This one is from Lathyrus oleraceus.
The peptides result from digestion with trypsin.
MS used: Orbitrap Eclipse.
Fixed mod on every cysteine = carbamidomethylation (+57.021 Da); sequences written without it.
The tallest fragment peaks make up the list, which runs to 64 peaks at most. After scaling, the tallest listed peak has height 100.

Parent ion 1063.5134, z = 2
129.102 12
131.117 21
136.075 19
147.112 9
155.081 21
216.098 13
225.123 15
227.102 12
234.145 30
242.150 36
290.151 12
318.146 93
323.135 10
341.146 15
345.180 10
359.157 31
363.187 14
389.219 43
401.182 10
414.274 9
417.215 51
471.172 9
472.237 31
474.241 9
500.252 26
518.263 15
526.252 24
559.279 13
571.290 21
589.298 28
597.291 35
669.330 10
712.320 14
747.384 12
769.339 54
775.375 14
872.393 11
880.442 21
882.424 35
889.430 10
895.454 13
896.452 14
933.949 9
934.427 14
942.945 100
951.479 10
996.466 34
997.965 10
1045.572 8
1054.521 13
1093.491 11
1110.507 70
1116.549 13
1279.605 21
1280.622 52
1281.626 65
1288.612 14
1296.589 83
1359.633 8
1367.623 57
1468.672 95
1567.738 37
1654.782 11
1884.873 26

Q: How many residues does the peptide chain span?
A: A total of 19 residues.

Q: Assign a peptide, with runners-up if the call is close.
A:
  IQPGYVTAWNNLGDAYESK	99%

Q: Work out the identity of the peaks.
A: y(1)-H2O 129.10, immonium Y 136.08, y(1) 147.11, int PG 155.08, b(2)-NH3 225.12, y(2) 234.15, b(2) 242.15, int PGY 318.15, y(3)-H2O 345.18, y(3) 363.19, int PGYV 417.22, int PGYVT 518.26, y(4) 526.25, int PGYVTA 589.30, y(5) 597.29, y(6) 712.32, y(7) 769.34, y(14)-H2O++ 775.38, y(8) 882.42, y(17)-H2O++ 933.95, y(17)-NH3++ 934.43, y(17)++ 942.95, y(9) 996.47, y(18)-H2O++ 997.97, prec-H2O++ 1054.52, y(10)-NH3 1093.49, y(10) 1110.51, y(11) 1296.59, y(12) 1367.62, y(13) 1468.67, y(14) 1567.74, y(17) 1884.87